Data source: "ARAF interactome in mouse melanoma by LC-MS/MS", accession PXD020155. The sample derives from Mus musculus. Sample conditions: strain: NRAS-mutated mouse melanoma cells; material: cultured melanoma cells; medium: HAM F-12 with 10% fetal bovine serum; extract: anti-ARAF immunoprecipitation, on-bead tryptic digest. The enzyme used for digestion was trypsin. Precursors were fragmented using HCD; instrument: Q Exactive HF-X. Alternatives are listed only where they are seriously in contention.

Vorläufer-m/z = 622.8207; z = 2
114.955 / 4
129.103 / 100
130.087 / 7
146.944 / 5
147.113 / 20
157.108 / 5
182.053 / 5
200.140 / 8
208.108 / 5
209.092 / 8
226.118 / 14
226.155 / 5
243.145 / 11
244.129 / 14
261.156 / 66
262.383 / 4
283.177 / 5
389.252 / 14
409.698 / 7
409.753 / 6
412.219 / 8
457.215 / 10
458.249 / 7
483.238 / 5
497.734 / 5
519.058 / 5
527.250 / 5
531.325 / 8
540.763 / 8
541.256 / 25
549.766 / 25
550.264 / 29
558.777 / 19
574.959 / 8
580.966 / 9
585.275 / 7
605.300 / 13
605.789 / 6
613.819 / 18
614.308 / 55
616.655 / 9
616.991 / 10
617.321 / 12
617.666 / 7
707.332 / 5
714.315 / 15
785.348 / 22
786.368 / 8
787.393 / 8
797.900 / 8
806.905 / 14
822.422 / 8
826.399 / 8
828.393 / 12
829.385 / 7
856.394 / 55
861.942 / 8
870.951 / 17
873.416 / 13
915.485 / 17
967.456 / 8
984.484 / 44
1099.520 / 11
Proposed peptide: RGNEQEAAKNK
Estimated probability: 0.99
Other candidates: n/a
Modifications: none
Calculated mass: 1243.6269 Da
Mass error: -0.1 ppm
Intensity explained: 64%
Bond coverage: 7 of 10
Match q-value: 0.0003
Measured neutral mass: 1243.627 Da
Order not fixed by the main ion series: R1-E4
Annotation: 147.113 (y1), 261.156 (y2), 389.252 (y3), 531.325 (y5), 457.215 (b4), 585.275 (b5), 714.315 (b6), 785.348 (b7), 856.394 (b8), 984.484 (b9), 549.766 (b10²⁺), 129.103 (y1-H2O), 130.087 (y1-NH3), 243.145 (y2-H2O), 244.129 (y2-NH3), 967.456 (b9-NH3), 540.763 (b10-H2O²⁺), 541.256 (b10-NH3²⁺), 828.393 (a8), 613.819 (precursor-H2O²⁺), 614.308 (precursor-NH3²⁺), 200.140 (internal-AK), 550.264 (b10²⁺ iso1)